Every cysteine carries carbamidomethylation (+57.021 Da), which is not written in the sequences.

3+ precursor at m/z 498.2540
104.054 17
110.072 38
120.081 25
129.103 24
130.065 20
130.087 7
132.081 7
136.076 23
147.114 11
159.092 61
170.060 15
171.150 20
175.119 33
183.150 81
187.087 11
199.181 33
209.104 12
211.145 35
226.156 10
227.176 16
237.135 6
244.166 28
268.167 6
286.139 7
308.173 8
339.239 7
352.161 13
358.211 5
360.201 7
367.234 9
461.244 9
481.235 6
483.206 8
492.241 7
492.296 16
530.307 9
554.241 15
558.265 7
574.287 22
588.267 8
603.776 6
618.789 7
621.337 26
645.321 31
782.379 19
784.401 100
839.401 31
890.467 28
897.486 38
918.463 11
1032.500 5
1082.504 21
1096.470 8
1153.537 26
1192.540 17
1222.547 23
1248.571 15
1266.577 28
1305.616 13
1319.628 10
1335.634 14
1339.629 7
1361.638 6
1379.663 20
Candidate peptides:
* LLAVGPLSENTGQR + a potassium ion in place of a proton (+37.956 Da) (site open) 90%
From protein: Pyruvate carboxylase (SMACR_05967, A0A8S8ZUM7); Taxon: Sordaria macrospora
Peak identities:
| m/z | ion |
|---|---|
| 175.12 | y1 |
| 199.18 | a2 |
| 227.18 | b2 |
| 360.20 | y3 |
| 461.24 | y4 |
| 558.27 | y5-NH3 |
| 890.47 | a9 |
| 918.46 | b9 |
| 1032.50 | b10 |
| 1096.47 | y10 |
| 1248.57 | y12-H2O |
| 1266.58 | y12 |
| 1361.64 | y13-H2O |
| 1379.66 | y13 |

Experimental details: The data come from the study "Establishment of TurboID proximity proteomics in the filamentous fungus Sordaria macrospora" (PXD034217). The sample comes from Sordaria macrospora. Sample conditions: material: mycelium; medium: Sordaria Westergaard's medium with 50 nM biotin and 40 mg/L arginine; time: 4 days growth; treatment: biotin boost 10 µM, 30 min; extract: biotin affinity purification (Strep-Tactin). Proteins were subjected to digestion with trypsin. The experiment used Q Exactive HF as its mass spectrometer. The software merged each recognised isotope cluster into one peak at charge 1.